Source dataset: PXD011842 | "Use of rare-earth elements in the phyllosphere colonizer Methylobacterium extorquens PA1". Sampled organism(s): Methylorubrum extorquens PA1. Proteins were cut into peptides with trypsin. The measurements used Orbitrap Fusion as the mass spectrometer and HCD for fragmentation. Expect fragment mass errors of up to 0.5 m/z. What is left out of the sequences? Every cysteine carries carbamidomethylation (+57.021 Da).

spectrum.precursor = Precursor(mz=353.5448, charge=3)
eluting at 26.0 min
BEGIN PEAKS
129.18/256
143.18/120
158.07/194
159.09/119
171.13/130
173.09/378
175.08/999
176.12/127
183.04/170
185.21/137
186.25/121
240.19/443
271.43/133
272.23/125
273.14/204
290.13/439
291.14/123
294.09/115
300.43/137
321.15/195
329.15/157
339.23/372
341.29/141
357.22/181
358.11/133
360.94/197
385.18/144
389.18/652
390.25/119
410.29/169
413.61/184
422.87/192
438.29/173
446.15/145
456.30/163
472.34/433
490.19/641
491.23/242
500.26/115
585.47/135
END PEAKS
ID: EKVVLTVDR
Estimated probability: 99%
Alternative assignments: none
Formula: C46H83N13O15
Mass error: -0.6 ppm
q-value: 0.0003
Protein match: Beta-ketoacyl-[acyl-carrier-protein] synthase III (fabH, A0A1S1P7V4)
Residues: 272-280
Observed mass: 1057.613 Da
Fragment assignments: 158.07 y(1)-NH3, 175.08 y(1), 273.14 y(2)-NH3, 290.13 y(2), 329.15 a(3), 339.23 b(3)-H2O, 357.22 b(3), 385.18 b(7)(2+), 389.18 y(3), 390.25 y(3) iso1, 438.29 b(4)-H2O, 456.30 b(4), 490.19 y(4), 491.23 y(4) iso1